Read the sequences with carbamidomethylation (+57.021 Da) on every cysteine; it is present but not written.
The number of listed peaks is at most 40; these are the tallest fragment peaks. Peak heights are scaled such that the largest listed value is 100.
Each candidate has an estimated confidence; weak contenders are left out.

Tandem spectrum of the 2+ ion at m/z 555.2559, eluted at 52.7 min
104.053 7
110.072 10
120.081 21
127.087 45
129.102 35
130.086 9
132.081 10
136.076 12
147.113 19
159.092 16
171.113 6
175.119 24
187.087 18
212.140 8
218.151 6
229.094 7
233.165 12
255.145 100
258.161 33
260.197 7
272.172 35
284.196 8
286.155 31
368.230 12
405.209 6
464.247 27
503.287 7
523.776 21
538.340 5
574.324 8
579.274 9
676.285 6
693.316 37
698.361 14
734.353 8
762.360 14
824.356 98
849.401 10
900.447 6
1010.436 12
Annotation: 147.11 y1; 260.20 y2; 503.29 y5; 574.32 y6; 734.35 y7; 229.09 b3; 129.10 y1-18; 130.09 y1-17; 120.08 F immonium
Candidate: GGNFCAGADIK
Confidence: 90%
Calculated monoisotopic mass: 1108.4971 Da
Precursor mass error: +0.1 ppm
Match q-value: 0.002
Protein: Peroxisomal bifunctional enzyme (DPMN_149444, A0A9D4FCQ3)

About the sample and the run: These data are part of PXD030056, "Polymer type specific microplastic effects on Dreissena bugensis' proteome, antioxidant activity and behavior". The sample derives from Dreissena rostriformis bugensis. Experimental condition: material: digestive gland. Proteolysis was carried out with trypsin. What were the spectra measured on? Q Exactive HF-X.